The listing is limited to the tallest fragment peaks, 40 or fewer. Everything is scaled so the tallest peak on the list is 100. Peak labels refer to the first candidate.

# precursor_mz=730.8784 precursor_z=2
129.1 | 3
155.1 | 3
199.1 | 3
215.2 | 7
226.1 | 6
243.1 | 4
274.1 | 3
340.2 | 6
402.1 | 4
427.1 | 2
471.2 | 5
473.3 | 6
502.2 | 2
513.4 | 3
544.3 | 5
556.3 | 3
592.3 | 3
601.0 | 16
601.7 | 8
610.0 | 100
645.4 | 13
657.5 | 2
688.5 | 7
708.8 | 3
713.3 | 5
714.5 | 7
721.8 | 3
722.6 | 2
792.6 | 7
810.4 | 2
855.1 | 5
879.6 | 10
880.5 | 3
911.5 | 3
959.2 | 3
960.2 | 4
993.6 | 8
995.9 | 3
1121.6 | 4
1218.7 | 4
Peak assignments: 274.1 (y2 +VR), 473.3 (y4 +AQ), 544.3 (y5 +A), 645.4 (y6 +T), 792.6 (y7 +F), 879.6 (y8 +S), 993.6 (y9 +N), 1121.6 (y11 +GA), 1218.7 (y12 +P), 610.0 (y12^2), 243.1 (b2 +LE), 340.2 (b3 +P), 601.0 (y12-H2O^2), 215.2 (a2), 880.5 (y8 M+1)
Candidates: {"LEPGANSFTAAQVR": "99%"}
PTMs: none
Chemical formula: C63H101N19O21
Explained intensity: 67%
Neutral mass: 1459.742 Da
Order taken from the database: L1-E2, G4-A5, A11-Q12, V13-R14

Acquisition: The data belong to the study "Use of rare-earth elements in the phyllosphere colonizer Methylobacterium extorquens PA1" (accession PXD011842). The sample was obtained from Methylorubrum extorquens PA1. The sample: strain: PA1; material: bacterial cells. Protease: trypsin. Acquired on Orbitrap Fusion with HCD. Fragment tolerance: 0.5 m/z.